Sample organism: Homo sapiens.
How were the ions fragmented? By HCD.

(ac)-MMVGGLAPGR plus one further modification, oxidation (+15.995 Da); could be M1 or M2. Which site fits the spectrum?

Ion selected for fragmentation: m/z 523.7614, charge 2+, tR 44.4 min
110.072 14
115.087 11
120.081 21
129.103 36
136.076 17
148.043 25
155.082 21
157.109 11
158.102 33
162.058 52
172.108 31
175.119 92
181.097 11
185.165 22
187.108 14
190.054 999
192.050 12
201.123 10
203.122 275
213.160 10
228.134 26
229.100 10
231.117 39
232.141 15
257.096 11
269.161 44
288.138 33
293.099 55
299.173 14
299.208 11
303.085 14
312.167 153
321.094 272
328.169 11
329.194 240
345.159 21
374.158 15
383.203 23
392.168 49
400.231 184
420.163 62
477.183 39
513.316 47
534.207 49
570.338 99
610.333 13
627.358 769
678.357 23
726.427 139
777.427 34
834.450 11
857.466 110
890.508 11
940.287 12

The site is M1, that is, (ac)-M(ox)MVGGLAPGR. M1 fits b1 at 190.054 and y9 at 857.466; the alternative, M2, fails to.

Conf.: almost certain
Annotation: 175.119 y1 | 232.141 y2 | 329.194 y3 | 400.231 y4 | 513.316 y5 | 570.338 y6 | 627.358 y7 | 726.427 y8 | 857.466 y9 | 190.054 b1 | 321.094 b2 | 420.163 b3 | 477.183 b4 | 534.207 b5 | 157.109 y1-H2O | 312.167 y3-NH3 | 383.203 y4-NH3 | 610.333 y7-NH3 | 257.096 b2-CH4SO | 303.085 b2-H2O | 162.058 a1 | 293.099 a2 | 392.168 a3 | 155.082 int. PG | 203.122 int. MV-CO | 228.134 int. GGL | 231.117 int. MV | 288.138 int. MVG | 299.173 int. GGLA | 345.159 int. MVGG